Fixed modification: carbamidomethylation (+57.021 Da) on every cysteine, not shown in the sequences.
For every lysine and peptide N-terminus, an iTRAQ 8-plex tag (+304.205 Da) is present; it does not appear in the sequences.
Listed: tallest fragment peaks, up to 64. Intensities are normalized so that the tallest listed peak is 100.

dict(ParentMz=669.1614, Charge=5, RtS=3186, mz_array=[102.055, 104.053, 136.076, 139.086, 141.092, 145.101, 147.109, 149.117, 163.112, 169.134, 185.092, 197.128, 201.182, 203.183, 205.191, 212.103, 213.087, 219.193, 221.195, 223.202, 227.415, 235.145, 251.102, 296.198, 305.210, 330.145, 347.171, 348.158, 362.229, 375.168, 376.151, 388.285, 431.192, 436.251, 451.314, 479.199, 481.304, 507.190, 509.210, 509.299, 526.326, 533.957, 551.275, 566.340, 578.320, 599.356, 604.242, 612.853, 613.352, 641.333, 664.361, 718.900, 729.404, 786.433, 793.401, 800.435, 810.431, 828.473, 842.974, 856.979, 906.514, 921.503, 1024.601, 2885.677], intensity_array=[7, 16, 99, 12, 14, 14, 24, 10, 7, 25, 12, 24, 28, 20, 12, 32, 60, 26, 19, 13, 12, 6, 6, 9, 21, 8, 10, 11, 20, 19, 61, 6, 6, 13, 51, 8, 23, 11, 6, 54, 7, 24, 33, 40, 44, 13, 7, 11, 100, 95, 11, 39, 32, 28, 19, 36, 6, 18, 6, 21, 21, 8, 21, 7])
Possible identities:
- MDLEKPNYIVPDYMPVVYDK, 99%
Chemical formula: C133[13C]21H241N32[15N]3O42S2
Calculated mass: 3340.7855 Da
Precursor error: -4.5 ppm
Intensity explained: 60%
Cleavages seen: 15 of 19
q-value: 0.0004
Residues the ladder does not order: P6-N7, P11-Y13, P15-V16
What each peak is: 613.352 = b5^2, 136.076 = imm. Y, 376.151 = internal PDY, 213.087 = internal PD, 451.314 = y1, 578.320 = y7^2, 566.340 = y2, 718.900 = b7^2, 800.435 = b8^2, 551.275 = b2, 212.103 = internal PN, 729.404 = y3, 169.134 = internal VP-CO, 197.128 = internal VP, 305.210 = whole tag, 906.514 = b10^2, 1024.601 = y6, 856.979 = b9^2, 793.401 = b4, 828.473 = y4, 104.053 = imm. M, 436.251 = b1, 185.092 = internal PD-CO, 507.190 = internal PDYM, 664.361 = b3, 296.198 = internal PVV, 102.055 = imm. E, 604.242 = internal PDYMP

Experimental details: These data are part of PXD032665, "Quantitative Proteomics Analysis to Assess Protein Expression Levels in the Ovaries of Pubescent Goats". Source species: Capra hircus. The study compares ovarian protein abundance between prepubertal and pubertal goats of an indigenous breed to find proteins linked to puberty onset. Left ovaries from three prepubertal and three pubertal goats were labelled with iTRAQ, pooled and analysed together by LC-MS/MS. Sample conditions: strain: Anhui white goat; material: ovary; itraq mix: prepubertal and pubertal ovaries. The protein sample was treated with trypsin for digestion. Instrument: Q Exactive HF.